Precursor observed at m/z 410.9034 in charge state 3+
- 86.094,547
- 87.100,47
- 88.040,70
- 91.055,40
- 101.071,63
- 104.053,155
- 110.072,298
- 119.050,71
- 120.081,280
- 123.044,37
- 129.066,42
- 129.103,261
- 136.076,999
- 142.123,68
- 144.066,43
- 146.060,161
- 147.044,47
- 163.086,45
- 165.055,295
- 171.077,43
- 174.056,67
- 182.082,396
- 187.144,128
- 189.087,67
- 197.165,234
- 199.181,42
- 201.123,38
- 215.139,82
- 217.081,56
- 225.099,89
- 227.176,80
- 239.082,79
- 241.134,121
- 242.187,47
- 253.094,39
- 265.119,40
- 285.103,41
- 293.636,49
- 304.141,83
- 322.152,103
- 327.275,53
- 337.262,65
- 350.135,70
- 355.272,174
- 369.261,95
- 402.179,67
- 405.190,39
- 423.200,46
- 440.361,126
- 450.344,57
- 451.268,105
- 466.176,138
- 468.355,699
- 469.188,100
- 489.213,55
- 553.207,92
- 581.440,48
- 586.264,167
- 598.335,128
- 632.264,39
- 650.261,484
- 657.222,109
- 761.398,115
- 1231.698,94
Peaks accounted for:
104.053	Imm-M
110.072	Imm-H
136.076	Imm-Y
182.082	y_1
199.181	int. LI-CO
225.099	int. SH
227.176	int. LI
242.187	b_2
265.119	y_2-CH4SO
285.103	int. HM(ox)
304.141	int. PSH-H2O
322.152	int. PSH
327.275	a_3
337.262	b_3-H2O
355.272	b_3
402.179	y_3-CH4SO
440.361	a_4
450.344	b_4-H2O
466.176	y_3
468.355	b_4
469.188	int. PSHM(ox)
489.213	y_4-CH4SO
553.207	y_4
581.440	b_5
586.264	y_5-CH4SO
650.261	y_5
Candidates, best first: {"KLILLPSHM(ox)Y": "99%"}
Formula: C58H95N13O14S; Mass error: +3.4 ppm; Matched intensity: 54%; Cleavages seen: 7 of 9; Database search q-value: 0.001; Protein: Probable helicase senataxin (SETX, Q7Z333); Residues: 220-229; Taxon: Homo sapiens

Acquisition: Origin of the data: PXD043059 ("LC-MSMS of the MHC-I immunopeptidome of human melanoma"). The sample analysed here came from Homo sapiens. Conditions of this sample: extract: MHC class I immunoprecipitated peptides. The experiment did not involve protease digestion of the sample. The peptides were measured on orbitrap.